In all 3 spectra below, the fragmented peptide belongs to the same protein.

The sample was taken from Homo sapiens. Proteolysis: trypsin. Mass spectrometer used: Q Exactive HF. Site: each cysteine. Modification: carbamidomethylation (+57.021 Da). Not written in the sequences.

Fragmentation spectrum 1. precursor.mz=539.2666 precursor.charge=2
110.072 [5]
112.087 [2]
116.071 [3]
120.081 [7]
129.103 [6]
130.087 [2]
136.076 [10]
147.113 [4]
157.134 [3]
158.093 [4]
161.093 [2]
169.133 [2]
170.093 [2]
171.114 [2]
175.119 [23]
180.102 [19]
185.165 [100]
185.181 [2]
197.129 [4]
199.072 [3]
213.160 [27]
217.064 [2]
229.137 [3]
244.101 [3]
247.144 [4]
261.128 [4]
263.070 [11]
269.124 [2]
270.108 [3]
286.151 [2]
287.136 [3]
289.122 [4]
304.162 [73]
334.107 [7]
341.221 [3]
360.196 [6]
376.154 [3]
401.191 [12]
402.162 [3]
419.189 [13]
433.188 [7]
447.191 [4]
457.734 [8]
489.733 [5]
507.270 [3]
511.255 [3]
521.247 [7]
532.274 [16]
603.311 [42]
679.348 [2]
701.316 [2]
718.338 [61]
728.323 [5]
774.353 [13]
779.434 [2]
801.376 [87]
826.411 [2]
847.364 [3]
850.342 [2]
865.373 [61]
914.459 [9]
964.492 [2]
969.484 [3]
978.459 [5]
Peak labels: 112.087 = imm R-NH3, 158.093 = y1-NH3, 175.119 = y1, 185.165 = a2, 213.160 = b2, 261.128 = int. IM(+15.99), 263.070 = int. M(+15.99)D, 286.151 = y2-H2O, 287.136 = y2-NH3, 304.162 = y2, 334.107 = int. M(+15.99)DA, 360.196 = b3, 376.154 = int. IM(+15.99)D, 401.191 = y7-CH4SO++, 402.162 = y3-NH3, 419.189 = y3, 433.188 = y7++, 447.191 = int. IM(+15.99)DA, 457.734 = y8-CH4SO++, 489.733 = y8++, 507.270 = precursor-CH4SO++, 532.274 = y4, 603.311 = y5, 701.316 = y6-NH3, 718.338 = y6, 801.376 = y7-CH4SO, 847.364 = y7-H2O, 865.373 = y7, 914.459 = y8-CH4SO, 978.459 = y8
Matches:
1) VIM(+15.99)DALDER | 0.99

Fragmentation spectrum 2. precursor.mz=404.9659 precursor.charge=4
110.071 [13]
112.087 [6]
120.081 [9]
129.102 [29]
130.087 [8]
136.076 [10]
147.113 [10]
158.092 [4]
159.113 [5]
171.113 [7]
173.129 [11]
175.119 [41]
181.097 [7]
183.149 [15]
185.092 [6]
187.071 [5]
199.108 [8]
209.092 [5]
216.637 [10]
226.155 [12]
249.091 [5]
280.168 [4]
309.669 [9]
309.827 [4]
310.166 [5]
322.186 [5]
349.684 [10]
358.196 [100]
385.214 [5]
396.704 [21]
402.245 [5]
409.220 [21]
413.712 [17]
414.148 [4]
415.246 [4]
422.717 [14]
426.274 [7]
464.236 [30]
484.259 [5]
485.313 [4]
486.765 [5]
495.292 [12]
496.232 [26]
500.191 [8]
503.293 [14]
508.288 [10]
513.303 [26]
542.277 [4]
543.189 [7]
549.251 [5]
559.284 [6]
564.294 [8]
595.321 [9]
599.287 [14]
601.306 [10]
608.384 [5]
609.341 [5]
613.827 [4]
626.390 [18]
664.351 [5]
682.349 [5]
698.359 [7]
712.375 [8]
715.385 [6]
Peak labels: 112.087 = imm R-NH3, 158.092 = y1-NH3, 171.113 = int. PT-CO, 175.119 = y1, 181.097 = int. PT-H2O, 187.071 = int. GE, 199.108 = int. PT, 216.637 = y3++, 226.155 = b2, 309.669 = y5++, 349.684 = y6-NH3++, 358.196 = y6++, 413.712 = y7-H2O++, 415.246 = y3-NH3, 422.717 = y7++, 426.274 = b4, 464.236 = y8-CH4SO++, 495.292 = b5-H2O, 496.232 = y8++, 513.303 = b5, 601.306 = y5-NH3, 626.390 = b6, 698.359 = y6-NH3, 715.385 = y6
Matches:
1) KPTVSIM(+15.99)EPGETRR | 0.99

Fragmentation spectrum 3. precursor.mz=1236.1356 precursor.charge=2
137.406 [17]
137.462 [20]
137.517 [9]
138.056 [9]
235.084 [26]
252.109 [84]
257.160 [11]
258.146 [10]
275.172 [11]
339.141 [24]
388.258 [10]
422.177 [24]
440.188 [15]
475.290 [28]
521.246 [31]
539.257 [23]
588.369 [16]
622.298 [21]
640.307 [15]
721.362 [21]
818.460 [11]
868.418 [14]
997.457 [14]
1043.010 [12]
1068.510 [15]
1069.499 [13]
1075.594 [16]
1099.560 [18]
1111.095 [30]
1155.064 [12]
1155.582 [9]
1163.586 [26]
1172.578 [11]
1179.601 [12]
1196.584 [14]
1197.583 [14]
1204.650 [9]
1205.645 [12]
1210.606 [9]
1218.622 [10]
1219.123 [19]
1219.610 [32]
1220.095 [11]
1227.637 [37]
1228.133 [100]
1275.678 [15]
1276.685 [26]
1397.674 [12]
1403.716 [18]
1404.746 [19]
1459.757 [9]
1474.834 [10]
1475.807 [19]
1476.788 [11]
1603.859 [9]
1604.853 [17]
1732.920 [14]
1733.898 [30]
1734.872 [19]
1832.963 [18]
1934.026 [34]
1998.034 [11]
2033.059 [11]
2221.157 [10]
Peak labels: 235.084 = b2-NH3, 252.109 = b2, 257.160 = y2-H2O, 258.146 = y2-NH3, 275.172 = y2, 339.141 = b3, 388.258 = y3, 422.177 = b4-H2O, 440.188 = b4, 475.290 = y4, 521.246 = b5-H2O, 539.257 = b5, 588.369 = y5, 622.298 = b6-H2O, 640.307 = b6, 721.362 = b7-H2O, 818.460 = y7, 868.418 = b8, 997.457 = b9, 1068.510 = b10, 1075.594 = y9, 1196.584 = b11, 1197.583 = b11 isotope, 1204.650 = y10, 1205.645 = y10 isotope, 1227.637 = precursor-NH3++, 1228.133 = precursor-NH3++ isotope, 1275.678 = y11, 1474.834 = y13, 1603.859 = y14, 1604.853 = y14 isotope, 1732.920 = y15
Matches:
1) NHSTVTVEEAKAEKETELSLQK | 0.99

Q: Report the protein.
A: Tripartite motif-containing protein 29 (TRIM29, Q14134).

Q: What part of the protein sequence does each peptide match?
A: KPTVSIMEPGETRR (137-150), NHSTVTVEEAKAEKETELSLQK (254-275), VIMDALDER (345-353).

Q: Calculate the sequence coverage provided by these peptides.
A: Residues covered: 45; residues in the protein: 588; coverage: 8%.